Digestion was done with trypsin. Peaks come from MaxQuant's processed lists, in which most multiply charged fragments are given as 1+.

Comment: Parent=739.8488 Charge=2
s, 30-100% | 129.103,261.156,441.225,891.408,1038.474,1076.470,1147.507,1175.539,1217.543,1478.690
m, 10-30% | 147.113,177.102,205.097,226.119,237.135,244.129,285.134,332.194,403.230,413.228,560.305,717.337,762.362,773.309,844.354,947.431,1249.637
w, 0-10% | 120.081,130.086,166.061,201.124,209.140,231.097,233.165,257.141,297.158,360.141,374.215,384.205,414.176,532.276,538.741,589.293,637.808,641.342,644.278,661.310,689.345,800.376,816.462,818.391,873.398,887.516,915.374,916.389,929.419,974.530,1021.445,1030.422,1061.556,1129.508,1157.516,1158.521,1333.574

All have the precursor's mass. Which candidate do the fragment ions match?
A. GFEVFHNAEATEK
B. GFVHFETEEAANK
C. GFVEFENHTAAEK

B (GFVHFETEEAANK). The b and y ions that match come to 5 for A, 19 for B and 4 for C.

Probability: 0.99
Ion assignments: [(120.081, "imm(F)"), (129.103, "y1-H2O"), (130.086, "y1-NH3"), (147.113, "y1"), (177.102, "a2"), (205.097, "b2"), (209.140, "VH-CO internal"), (231.097, "ET internal"), (237.135, "VH internal"), (244.129, "y2-NH3"), (257.141, "HF-CO internal"), (261.156, "y2"), (285.134, "HF internal"), (332.194, "y3"), (360.141, "ETE internal"), (384.205, "FVH internal"), (403.230, "y4"), (413.228, "a4"), (414.176, "HFE internal"), (441.225, "b4"), (532.276, "y5"), (538.741, "b9(2+)"), (637.808, "y11(2+)"), (661.310, "y6"), (689.345, "a6"), (717.337, "b6"), (762.362, "y7"), (800.376, "b7-H2O"), (818.391, "b7"), (873.398, "y8-H2O"), (891.408, "y8"), (929.419, "b8-H2O"), (947.431, "b8"), (1021.445, "y9-NH3"), (1038.474, "y9"), (1076.470, "b9"), (1129.508, "b10-H2O"), (1147.507, "b10"), (1157.516, "y10-H2O"), (1158.521, "y10-NH3"), (1175.539, "y10"), (1478.690, "parent")]